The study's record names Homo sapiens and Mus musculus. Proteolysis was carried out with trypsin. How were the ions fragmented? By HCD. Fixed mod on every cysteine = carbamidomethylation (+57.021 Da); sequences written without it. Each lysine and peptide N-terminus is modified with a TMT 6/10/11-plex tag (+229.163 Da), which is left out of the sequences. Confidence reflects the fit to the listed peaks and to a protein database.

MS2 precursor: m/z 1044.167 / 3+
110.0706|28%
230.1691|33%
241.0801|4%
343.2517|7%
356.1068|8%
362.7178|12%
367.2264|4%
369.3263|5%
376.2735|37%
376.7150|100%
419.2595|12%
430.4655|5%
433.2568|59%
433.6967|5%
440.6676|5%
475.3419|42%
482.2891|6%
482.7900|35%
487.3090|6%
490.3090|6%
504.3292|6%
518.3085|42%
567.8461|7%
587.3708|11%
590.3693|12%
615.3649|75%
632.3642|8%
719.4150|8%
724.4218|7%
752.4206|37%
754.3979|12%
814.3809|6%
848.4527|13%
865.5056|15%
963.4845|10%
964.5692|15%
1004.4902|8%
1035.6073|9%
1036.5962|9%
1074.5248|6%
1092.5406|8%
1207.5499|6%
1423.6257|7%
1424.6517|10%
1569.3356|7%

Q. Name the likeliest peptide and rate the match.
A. ISGQHLVAVEEDAESEDEDEEDVK, secure, 99%

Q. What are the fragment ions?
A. 376.72 b(5)²⁺, 615.36 b(4), 433.26 b(6)²⁺, 475.34 y(2), 518.31 b(8)²⁺, 752.42 b(5), 376.27 y(1), 482.79 b(7)²⁺, 230.17 intact tag, 110.07 imm. H, 865.51 b(6), 964.57 b(7), 848.45 y(5), 754.40 b(12)²⁺, 590.37 y(3), 587.37 a(4), 963.48 y(6), 1035.61 b(8), 632.36 b(10)²⁺, 719.42 y(4), 567.85 b(9)²⁺, 343.25 b(1), 1423.63 y(10), 487.31 b(3), 1207.55 y(8)

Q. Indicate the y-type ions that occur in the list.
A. y1, y2, y3, y4, y5, y6, y8 and y10.

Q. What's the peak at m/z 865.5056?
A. The peak at m/z 865.5056 is b(6): the first 6 residues (ISGQHL), charge 1+.